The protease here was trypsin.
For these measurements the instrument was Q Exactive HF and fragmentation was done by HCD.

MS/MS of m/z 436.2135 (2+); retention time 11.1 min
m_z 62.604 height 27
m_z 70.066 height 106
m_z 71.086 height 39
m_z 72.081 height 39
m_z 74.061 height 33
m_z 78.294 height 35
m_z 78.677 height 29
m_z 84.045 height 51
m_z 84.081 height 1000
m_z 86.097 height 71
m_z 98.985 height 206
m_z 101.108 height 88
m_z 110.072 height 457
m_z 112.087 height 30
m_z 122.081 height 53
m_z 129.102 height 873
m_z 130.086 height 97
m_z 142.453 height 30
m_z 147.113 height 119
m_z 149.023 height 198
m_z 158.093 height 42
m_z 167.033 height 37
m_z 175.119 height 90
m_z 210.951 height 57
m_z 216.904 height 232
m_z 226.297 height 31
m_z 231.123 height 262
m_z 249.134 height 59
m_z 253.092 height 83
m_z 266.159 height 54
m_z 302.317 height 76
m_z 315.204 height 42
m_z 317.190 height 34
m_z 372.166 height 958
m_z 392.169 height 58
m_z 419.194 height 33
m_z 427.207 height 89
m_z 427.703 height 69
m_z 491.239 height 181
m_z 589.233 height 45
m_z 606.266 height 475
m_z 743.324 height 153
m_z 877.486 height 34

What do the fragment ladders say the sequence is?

The precursor has m/z 436.2135 and charge 2+, which gives a neutral mass of 870.412 Da.

y series, C-terminal end first, starting from the mass of water plus a proton (19.018):
y1 175.119: +156.101 = R
y3 392.169: +217.050 = a gap, perhaps C(+57.02) + G
y4 491.239: +99.070 = V
y5 606.266: +115.027 = D
y6 743.324: +137.058 = H
Difference between MH+ and the last y ion: 128.10 = K

Together the steps give KHDV<gap 217.050>R, with each open stretch written as its mass.

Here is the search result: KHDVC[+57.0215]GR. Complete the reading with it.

The gap of 217.050 is C[+57.0215]G, calculated 217.052.
Calculated mass 870.413 Da; observed 870.412 Da.

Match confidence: 99%
Explained peaks:
- y1, 175.119
- y3, 392.169
- y4, 491.239
- y5, 606.266
- y6, 743.324
- y6++, 372.166
- b2, 266.159
- y1-NH3, 158.093
- y5-NH3, 589.233
- b2-NH3, 249.134
- a1, 101.108
- precursor-H2O++, 427.207
- precursor-NH3++, 427.703
- internal HD, 253.092
- immonium V, 72.081
- immonium K-NH3, 84.081
- immonium H, 110.072
- immonium R-NH3, 112.087